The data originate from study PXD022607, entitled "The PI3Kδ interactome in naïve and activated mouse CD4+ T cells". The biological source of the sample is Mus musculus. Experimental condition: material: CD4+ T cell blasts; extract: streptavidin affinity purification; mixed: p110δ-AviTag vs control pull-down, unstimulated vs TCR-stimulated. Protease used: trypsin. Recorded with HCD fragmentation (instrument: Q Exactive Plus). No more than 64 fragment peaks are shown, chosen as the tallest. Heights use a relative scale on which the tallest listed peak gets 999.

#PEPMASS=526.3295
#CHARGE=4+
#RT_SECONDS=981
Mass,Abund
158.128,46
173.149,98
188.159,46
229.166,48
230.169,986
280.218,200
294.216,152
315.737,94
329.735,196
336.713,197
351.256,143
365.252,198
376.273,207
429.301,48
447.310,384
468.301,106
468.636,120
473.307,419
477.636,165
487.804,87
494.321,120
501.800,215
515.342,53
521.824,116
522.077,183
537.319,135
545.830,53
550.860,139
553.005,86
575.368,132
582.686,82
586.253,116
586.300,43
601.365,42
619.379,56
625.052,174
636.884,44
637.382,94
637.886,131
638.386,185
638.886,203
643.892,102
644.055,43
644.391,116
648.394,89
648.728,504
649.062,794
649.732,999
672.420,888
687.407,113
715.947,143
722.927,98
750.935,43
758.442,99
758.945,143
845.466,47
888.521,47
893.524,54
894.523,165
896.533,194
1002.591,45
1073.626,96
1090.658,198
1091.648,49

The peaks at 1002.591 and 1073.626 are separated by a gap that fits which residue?
It works out to 71.035, which fits alanine (A) (residue mass 71.037).

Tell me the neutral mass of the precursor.
Take the m/z, subtract 1.00728, multiply what remains by 4, and you get 2101.289 Da.

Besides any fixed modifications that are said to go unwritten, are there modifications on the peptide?
Yes. To report: a TMT 6/10/11-plex tag on the N-terminus, a TMT 6/10/11-plex tag on K1, a TMT 6/10/11-plex tag on K8 and a TMT 6/10/11-plex tag on K12.

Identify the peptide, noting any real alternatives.
(tmt)-K(tmt)AASGEAK(tmt)PQAK(tmt) [confident, 99%]

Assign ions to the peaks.
- cleaved tag, 230.169
- b1^2, 294.216
- b2^2, 329.735
- y4^2, 336.713
- b3^2, 365.252
- y1, 376.273
- y2-18, 429.301
- y2, 447.310
- b8^3, 477.636
- b6^2, 501.800
- y5^2, 515.342
- parent-18^4, 521.824
- parent-17^4, 522.077
- b7^2, 537.319
- y6^2, 550.860
- y3, 575.368
- y8^2, 643.892
- y8^2 iso1, 644.391
- y4, 672.420
- y9^2, 687.407
- b8^2, 715.947
- y10^2, 722.927
- y11^2, 758.442
- y11^2 iso1, 758.945
- b6, 1002.591
- b7, 1073.626

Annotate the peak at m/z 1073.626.
The identity of the m/z 1073.626 peak is b7: the first 7 residues (KAASGEA), charge 1+.